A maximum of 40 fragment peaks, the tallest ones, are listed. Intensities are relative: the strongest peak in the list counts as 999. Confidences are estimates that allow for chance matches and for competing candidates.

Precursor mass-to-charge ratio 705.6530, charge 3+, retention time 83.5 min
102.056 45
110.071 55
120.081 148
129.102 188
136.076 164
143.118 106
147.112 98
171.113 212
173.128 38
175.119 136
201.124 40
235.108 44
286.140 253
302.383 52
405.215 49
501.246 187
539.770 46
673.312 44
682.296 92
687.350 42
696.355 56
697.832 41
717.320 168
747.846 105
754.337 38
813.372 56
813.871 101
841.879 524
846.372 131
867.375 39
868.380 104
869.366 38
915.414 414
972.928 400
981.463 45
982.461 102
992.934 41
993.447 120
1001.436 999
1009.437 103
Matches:
1) IGDFGMTRDIYETDYYR [99%]
Chemical formula: C94H135N23O31S
Precursor error: -2.0 ppm
Bonds covered: 12 of 16
Precursor neutral mass: 2113.937 Da
Stretches of unproven order: T7-D9, T13-D14
Annotation: y16++ at 1001.436 | y13++ at 841.879 | y14++ at 915.414 | y15++ at 972.928 | b3+ at 286.140 | b2+ at 171.113 | y3+ at 501.246 | y5+ at 717.320 | imm. Y at 136.076 | imm. F at 120.081 | y1+ at 175.119 | y6+ at 846.372 | b9+ at 993.447 | a2+ at 143.118 | y11++ at 747.846 | y7+ at 1009.437 | y12++ isotope at 813.871 | y12++ at 813.372 | imm. E at 102.056 | y16-NH3++ at 992.934

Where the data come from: Sample organism: Homo sapiens. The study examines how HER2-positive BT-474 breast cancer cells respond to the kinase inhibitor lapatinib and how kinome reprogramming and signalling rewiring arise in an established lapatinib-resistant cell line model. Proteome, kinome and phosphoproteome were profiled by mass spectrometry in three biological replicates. Experimental condition: material: cultured breast cancer cells. Enzyme used for proteolysis: trypsin. Fragmentation type: HCD.